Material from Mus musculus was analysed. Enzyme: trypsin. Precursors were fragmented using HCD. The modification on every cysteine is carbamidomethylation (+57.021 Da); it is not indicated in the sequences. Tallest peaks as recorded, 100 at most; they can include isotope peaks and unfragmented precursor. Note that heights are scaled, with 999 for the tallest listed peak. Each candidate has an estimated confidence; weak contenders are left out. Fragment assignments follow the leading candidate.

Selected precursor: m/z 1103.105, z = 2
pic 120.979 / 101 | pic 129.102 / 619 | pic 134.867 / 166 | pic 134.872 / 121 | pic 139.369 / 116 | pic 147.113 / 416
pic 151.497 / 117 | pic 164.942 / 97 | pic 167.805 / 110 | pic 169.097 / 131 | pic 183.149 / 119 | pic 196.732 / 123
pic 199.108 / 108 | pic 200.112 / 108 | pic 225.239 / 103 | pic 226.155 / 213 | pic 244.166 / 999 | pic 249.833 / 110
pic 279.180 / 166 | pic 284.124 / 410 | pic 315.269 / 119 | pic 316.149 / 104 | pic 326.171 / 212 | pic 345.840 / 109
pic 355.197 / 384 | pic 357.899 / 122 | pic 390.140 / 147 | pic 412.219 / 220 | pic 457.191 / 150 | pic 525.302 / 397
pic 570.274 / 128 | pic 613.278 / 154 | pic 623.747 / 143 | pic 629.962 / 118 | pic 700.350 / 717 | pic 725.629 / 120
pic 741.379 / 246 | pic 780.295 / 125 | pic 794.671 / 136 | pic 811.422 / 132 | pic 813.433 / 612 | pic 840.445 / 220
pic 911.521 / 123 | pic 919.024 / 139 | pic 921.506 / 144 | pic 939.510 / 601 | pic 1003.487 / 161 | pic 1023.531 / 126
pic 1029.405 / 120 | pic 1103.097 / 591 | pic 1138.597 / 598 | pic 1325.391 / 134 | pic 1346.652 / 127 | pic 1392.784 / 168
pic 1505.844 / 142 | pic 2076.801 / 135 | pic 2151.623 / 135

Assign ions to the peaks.
129.10 → y1-H2O
147.11 → y1
169.10 → internal PA
199.11 → internal PT
226.16 → b2
244.17 → y2
279.18 → b3-H2O
284.12 → internal PAD
316.15 → internal TDV
326.17 → internal PID
355.20 → y3-H2O
412.22 → b4
457.19 → internal PTEE
525.30 → b5
613.28 → internal PADITD
700.35 → y6
741.38 → b7
813.43 → y7
840.45 → b8
911.52 → a9
921.51 → b9-H2O
939.51 → b9
1023.53 → y9-H2O
1103.10 → precursor(2+)
1138.60 → y10
1392.78 → b13
1505.84 → b14

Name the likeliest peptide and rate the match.
KPADITDVVKPIDLPTEEPK
Reliability: secure

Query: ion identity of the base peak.
Ion: y2. m/z: 244.166. Corresponds to the last 2 residues (PK), charge 1+.

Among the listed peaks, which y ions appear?
y1, y2, y6, y7 and y10.

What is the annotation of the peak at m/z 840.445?
mz=840.445; ion=b8; description=the first 8 residues (KPADITDV), charge 1+